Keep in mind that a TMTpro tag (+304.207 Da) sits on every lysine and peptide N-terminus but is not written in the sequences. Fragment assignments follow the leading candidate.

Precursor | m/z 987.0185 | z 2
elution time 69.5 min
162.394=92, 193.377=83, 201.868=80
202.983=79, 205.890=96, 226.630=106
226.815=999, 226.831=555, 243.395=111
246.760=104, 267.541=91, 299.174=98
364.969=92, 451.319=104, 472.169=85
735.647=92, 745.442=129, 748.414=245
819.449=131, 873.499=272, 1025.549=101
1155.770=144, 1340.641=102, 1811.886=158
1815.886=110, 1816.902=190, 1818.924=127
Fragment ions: 451.319 is y1 +K, 1025.549 is y5, 1340.641 is y8 +DAE, 748.414 is b5, 819.449 is b6 +A
Best hit: GGLTDAEWEQMK
Match confidence: 90%
PTMs: only the fixed ones
Formula: C74[13C]14H139N17[15N]4O27S
Theoretical neutral mass: 1972.0221 Da
Intensity explained: 15%
Backbone bonds with an ion: 5 of 11
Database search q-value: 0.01
From protein: HD-GYP hydrolase domain containing protein (Bd2325, Q6MKR0)

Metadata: Sample species: Bdellovibrio bacteriovorus HD100. Sample conditions: strain: HD100 and K-12 MG1655; material: cell pellet; genotype: wild type; medium: Ca/HEPES buffer. The proteins had been digested by trypsin. What were the spectra measured on? Orbitrap Fusion Lumos.